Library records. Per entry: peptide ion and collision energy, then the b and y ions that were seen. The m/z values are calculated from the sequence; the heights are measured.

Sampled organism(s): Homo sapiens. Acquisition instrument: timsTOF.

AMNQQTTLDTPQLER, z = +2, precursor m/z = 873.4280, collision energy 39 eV
-----
- 304.162 (82) [y2];
- 317.128 (38) [b3];
- 417.246 (68) [y3];
- 445.186 (31) [b4];
- 545.304 (57) [y4];
- 573.245 (72) [b5];
- 642.357 (100) [y5];
- 674.293 (49) [b6];
- 743.405 (52) [y6];
- 775.340 (67) [b7];
- 858.432 (58) [y7];
- 888.424 (22) [b8];
- 971.516 (81) [y8];
- 1003.451 (52) [b9];
- 1072.563 (44) [y9];
- 1104.499 (82) [b10];
- 1173.611 (54) [y10];
- 1301.670 (38) [y11];
- 1429.728 (23) [y12]
-----

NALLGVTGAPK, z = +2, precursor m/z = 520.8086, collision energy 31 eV
-----
- 244.166 (17) [y2];
- 299.171 (22) [b3];
- 315.203 (22) [y3];
- 372.224 (14) [y4];
- 473.272 (78) [y5];
- 572.340 (27) [y6];
- 629.362 (100) [y7];
- 742.446 (95) [y8];
- 797.452 (32) [b9];
- 855.530 (24) [y9]
-----

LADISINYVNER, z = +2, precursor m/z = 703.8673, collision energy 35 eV
-----
- 300.155 (63) [b3];
- 418.204 (40) [y3];
- 500.271 (52) [b5];
- 680.336 (57) [y5];
- 794.379 (100) [y6];
- 907.463 (77) [y7];
- 989.530 (38) [b9];
- 994.495 (99) [y8];
- 1107.579 (29) [y9];
- 1232.616 (25) [b11]
-----

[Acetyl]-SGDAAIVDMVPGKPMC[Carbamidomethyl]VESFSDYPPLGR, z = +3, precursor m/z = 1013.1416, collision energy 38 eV
-----
- 232.140 (21) [y2];
- 302.098 (14) [b3];
- 373.135 (40) [b4];
- 442.277 (20) [y4];
- 444.173 (32) [b5];
- 452.730 (18) [y8²⁺];
- 539.330 (65) [y5];
- 557.257 (100) [b6];
- 634.301 (21) [y11²⁺];
- 656.325 (32) [b7];
- 702.393 (20) [y6];
- 756.365 (18) [b15²⁺];
- 763.851 (31) [y13²⁺];
- 771.352 (9) [b8];
- 817.420 (14) [y7];
- 877.897 (9) [y15²⁺];
- 902.392 (11) [b9];
- 904.452 (17) [y8];
- 950.436 (23) [b18²⁺];
- 970.456 (15) [y17²⁺];
- 993.952 (17) [b19²⁺];
- 1001.461 (35) [b10];
- 1018.982 (65) [y18²⁺];
- 1051.521 (14) [y9];
- 1068.516 (26) [y19²⁺];
- 1098.514 (10) [b11];
- 1111.002 (16) [b21²⁺];
- 1134.036 (17) [y20²⁺];
- 1138.553 (15) [y10];
- 1168.516 (12) [b22²⁺];
- 1191.550 (17) [y21²⁺];
- 1241.084 (21) [y22²⁺];
- 1250.047 (8) [b23²⁺];
- 1297.626 (16) [y23²⁺];
- 1298.574 (17) [b24²⁺];
- 1333.145 (14) [y24²⁺];
- 1368.663 (7) [y25²⁺];
- 1403.642 (14) [b26²⁺];
- 1526.694 (13) [y13]
-----

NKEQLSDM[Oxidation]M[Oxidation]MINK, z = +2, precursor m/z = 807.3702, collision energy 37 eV
-----
- 261.156 (100) [y2];
- 372.188 (73) [b3];
- 500.246 (33) [b4];
- 613.330 (90) [b5];
- 700.362 (22) [b6];
- 799.351 (97) [y6];
- 1001.410 (65) [y8];
- 1114.494 (39) [y9];
- 1240.501 (67) [b10];
- 1242.553 (40) [y10];
- 1353.585 (64) [b11]
-----

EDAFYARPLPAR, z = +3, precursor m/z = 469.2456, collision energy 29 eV
-----
- 245.077 (15) [b2];
- 316.114 (17) [b3];
- 343.209 (29) [y3];
- 355.227 (28) [y6²⁺];
- 390.746 (10) [y7²⁺];
- 427.196 (23) [b7²⁺];
- 456.293 (27) [y4];
- 463.182 (19) [b4];
- 472.277 (100) [y8²⁺];
- 545.811 (56) [y9²⁺];
- 553.346 (62) [y5];
- 581.330 (25) [y10²⁺];
- 638.844 (20) [y11²⁺]
-----

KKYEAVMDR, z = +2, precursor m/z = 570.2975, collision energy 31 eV
-----
- 257.197 (18) [b2];
- 420.261 (23) [b3];
- 421.186 (32) [y3];
- 520.255 (22) [y4];
- 549.303 (50) [b4];
- 591.292 (23) [y5];
- 620.340 (23) [b5];
- 719.409 (34) [b6];
- 720.334 (45) [y6];
- 850.449 (14) [b7];
- 883.398 (100) [y7];
- 965.476 (12) [b8];
- 1011.493 (27) [y8]
-----

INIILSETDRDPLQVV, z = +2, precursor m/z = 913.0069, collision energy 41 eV
-----
- 228.134 (45) [b2];
- 341.218 (91) [b3];
- 345.213 (41) [y3];
- 454.302 (100) [b4];
- 555.350 (37) [y5];
- 567.386 (35) [b5];
- 654.418 (24) [b6];
- 670.377 (60) [y6];
- 783.461 (43) [b7];
- 826.478 (13) [y7];
- 884.509 (12) [b8];
- 941.505 (25) [y8];
- 999.536 (38) [b9];
- 1042.553 (24) [y9];
- 1155.637 (23) [b10];
- 1171.595 (17) [y10];
- 1258.627 (24) [y11];
- 1270.664 (33) [b11];
- 1371.711 (34) [y12];
- 1480.801 (15) [b13];
- 1484.796 (14) [y13];
- 1597.880 (15) [y14]
-----

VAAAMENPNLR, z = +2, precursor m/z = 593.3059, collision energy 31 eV
-----
- 242.150 (27) [b3];
- 313.187 (26) [b4];
- 444.228 (25) [b5];
- 499.299 (99) [y4];
- 573.270 (14) [b6];
- 613.342 (55) [y5];
- 687.313 (22) [b7];
- 742.384 (77) [y6];
- 873.425 (45) [y7];
- 944.462 (31) [y8];
- 1011.493 (10) [b10];
- 1015.499 (100) [y9];
- 1086.536 (26) [y10]
-----

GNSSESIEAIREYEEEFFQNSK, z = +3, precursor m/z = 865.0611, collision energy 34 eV
-----
- 259.104 (29) [b3];
- 346.136 (56) [b4];
- 348.188 (54) [y3];
- 475.178 (48) [b5];
- 476.246 (19) [y4];
- 562.210 (14) [b6];
- 572.783 (55) [b11²⁺];
- 623.315 (86) [y5];
- 637.305 (65) [b12²⁺];
- 675.294 (37) [b7];
- 718.836 (69) [b13²⁺];
- 725.312 (70) [y11²⁺];
- 770.383 (68) [y6];
- 783.358 (44) [b14²⁺];
- 803.363 (100) [y12²⁺];
- 804.337 (42) [b8];
- 847.879 (60) [b15²⁺];
- 859.905 (54) [y13²⁺];
- 875.374 (54) [b9];
- 895.423 (55) [y14²⁺];
- 899.426 (26) [y7];
- 912.400 (46) [b16²⁺];
- 959.945 (72) [y15²⁺];
- 985.934 (62) [b17²⁺];
- 988.458 (24) [b10];
- 1016.487 (82) [y16²⁺];
- 1028.468 (29) [y8];
- 1059.469 (45) [b18²⁺];
- 1060.003 (16) [y17²⁺];
- 1124.524 (25) [y18²⁺];
- 1157.511 (32) [y9];
- 1168.040 (40) [y19²⁺];
- 1180.519 (13) [b20²⁺];
- 1211.556 (30) [y20²⁺];
- 1320.574 (27) [y10]
-----

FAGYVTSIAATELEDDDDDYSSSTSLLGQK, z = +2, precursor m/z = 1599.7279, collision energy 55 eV
-----
- 332.193 (54) [y3];
- 445.277 (100) [y4];
- 558.361 (74) [y5];
- 639.314 (77) [b6];
- 726.346 (83) [b7];
- 833.473 (35) [y8];
- 839.430 (67) [b8];
- 910.467 (38) [b9];
- 920.505 (22) [y9];
- 981.504 (77) [b10];
- 1170.600 (20) [y11];
- 1211.594 (31) [b12];
- 1285.627 (19) [y12];
- 1453.721 (29) [b14];
- 1515.681 (79) [y14]
-----